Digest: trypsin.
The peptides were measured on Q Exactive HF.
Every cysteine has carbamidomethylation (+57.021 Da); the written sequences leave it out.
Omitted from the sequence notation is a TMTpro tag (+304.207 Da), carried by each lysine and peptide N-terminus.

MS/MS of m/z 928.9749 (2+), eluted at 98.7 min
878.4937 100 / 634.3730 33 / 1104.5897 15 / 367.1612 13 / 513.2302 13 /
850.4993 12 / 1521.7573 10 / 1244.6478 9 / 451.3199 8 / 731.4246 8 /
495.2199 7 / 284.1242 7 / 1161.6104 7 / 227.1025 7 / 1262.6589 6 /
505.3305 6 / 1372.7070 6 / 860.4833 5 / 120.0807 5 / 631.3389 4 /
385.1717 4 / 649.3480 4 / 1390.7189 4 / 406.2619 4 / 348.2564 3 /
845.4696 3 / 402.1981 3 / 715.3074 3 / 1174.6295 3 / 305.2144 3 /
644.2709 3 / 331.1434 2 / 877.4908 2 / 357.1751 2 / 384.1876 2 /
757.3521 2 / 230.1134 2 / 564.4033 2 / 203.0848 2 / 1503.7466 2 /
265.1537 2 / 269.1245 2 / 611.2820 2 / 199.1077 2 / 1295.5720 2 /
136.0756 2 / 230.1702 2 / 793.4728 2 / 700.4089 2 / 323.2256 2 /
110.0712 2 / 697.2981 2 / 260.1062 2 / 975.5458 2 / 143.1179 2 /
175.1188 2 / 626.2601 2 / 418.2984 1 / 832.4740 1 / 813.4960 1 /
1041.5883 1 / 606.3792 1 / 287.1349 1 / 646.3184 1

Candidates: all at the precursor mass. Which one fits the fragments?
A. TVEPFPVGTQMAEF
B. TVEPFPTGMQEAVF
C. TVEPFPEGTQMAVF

C - TVEPFPEGTQMAVF.

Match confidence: 99%
Peak identities: y2 +VF = 265.1537, b1 +T = 406.2619, b2 +V = 505.3305, b3 +E = 634.3730, b4 +P = 731.4246, b5 +F = 878.4937, b6 +P = 975.5458, b7 +E = 1104.5897, b8 +G = 1161.6104, b9 +T = 1262.6589, b10 +Q = 1390.7189, b11 +M = 1521.7573, b5-H2O = 860.4833, b9-H2O = 1244.6478, b10-H2O = 1372.7070, b11-H2O = 1503.7466, a3 = 606.3792, a5 = 850.4993, int. EP-CO = 199.1077, int. MA = 203.0848, int. EP = 227.1025, int. TQ = 230.1134, int. QM = 260.1062, int. GTQ-H2O = 269.1245, int. PEG = 284.1242, int. GTQ = 287.1349, int. QMA = 331.1434, int. PEGT = 385.1717, int. PEGTQ = 513.2302, int. PEGTQM = 644.2709, imm. F = 120.0807, intact tag = 305.2144